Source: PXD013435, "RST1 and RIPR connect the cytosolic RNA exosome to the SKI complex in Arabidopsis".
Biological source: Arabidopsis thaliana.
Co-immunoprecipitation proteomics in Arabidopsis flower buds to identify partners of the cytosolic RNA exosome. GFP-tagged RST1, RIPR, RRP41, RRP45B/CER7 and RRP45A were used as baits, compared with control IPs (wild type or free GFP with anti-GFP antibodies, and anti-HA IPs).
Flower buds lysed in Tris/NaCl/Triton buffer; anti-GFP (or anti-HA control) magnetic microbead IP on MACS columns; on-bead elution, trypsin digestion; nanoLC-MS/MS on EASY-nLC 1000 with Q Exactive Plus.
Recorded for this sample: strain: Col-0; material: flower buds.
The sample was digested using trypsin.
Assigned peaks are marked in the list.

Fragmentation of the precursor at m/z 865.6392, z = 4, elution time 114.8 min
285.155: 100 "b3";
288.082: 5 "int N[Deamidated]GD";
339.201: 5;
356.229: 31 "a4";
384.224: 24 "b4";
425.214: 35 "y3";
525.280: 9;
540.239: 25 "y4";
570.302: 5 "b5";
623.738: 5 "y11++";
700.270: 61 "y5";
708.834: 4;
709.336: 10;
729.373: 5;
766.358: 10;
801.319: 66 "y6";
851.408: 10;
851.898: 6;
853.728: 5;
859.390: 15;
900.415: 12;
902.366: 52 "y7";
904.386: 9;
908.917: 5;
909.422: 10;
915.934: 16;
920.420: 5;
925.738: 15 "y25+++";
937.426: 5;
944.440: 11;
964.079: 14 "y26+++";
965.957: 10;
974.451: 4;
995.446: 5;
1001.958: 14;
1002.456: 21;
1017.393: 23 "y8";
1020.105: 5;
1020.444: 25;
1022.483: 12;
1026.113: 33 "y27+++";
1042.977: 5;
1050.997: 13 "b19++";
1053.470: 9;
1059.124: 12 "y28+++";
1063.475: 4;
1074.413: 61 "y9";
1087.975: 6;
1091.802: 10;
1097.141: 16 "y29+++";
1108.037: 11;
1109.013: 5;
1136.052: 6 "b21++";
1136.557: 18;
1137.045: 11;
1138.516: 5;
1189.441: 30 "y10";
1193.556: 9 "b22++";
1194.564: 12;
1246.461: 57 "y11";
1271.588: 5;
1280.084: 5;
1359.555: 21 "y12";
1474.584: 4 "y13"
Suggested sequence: GLNVWDGFTHRYPEKGGADLGN[Deamidated]GDTTC[Carbamidomethyl]DSYR
Confidence in the match: 99%
Molecular formula: C148H215N43O52S
Theoretical neutral mass: 3458.5222 Da
Cleavages seen: 16 of 30
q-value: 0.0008
Order taken from the database: G1-L2, G7-A18, S29-R31